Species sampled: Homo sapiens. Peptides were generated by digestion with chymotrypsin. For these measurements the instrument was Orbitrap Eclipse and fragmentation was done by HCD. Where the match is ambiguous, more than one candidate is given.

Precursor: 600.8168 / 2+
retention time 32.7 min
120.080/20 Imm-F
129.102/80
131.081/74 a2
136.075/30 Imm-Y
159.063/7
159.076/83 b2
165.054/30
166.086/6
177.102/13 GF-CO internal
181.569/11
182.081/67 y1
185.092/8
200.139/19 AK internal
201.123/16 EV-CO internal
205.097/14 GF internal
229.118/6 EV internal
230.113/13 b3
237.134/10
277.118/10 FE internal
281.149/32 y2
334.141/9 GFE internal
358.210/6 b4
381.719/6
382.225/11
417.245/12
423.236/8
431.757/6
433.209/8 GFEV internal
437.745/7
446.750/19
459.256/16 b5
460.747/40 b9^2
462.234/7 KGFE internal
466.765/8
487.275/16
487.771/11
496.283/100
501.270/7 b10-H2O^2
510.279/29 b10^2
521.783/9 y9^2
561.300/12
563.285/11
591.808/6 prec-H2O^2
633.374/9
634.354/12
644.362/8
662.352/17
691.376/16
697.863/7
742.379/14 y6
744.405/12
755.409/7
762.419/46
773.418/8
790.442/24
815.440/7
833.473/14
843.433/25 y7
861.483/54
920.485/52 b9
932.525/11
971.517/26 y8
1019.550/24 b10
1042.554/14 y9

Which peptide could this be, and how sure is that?
SAAKTKGFEVY
ID confidence: confident
Could also be: none

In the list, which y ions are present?
y1, y2, y6, y7, y8 and y9.